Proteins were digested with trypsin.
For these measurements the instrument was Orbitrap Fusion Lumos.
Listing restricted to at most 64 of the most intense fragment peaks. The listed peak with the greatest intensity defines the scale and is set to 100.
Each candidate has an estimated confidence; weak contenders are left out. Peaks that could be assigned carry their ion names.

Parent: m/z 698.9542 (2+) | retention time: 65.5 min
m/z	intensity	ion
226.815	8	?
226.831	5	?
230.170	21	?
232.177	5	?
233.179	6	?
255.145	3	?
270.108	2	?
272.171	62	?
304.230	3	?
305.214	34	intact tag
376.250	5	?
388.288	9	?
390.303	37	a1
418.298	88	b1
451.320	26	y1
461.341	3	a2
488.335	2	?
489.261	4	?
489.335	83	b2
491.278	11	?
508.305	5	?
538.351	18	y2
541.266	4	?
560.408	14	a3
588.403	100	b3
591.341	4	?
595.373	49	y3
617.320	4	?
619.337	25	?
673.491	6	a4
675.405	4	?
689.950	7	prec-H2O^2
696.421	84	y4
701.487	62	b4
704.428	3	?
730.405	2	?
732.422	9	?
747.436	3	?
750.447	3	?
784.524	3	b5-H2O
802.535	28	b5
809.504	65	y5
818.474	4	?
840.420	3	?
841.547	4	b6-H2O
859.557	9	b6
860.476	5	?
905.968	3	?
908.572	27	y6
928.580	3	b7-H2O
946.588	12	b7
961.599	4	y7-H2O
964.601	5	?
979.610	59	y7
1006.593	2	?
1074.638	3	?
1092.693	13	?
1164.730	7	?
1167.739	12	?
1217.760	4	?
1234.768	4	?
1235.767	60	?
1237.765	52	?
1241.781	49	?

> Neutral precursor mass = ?
By the relation M = (m/z − 1.00728) × 2, M is 1395.894 Da.

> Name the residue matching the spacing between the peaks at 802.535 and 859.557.
A gap of 57.022 fits glycine (G), residue mass 57.021.

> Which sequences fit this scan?
[TMTpro]-IAVITGSK[TMTpro]
Estimated probability: 99%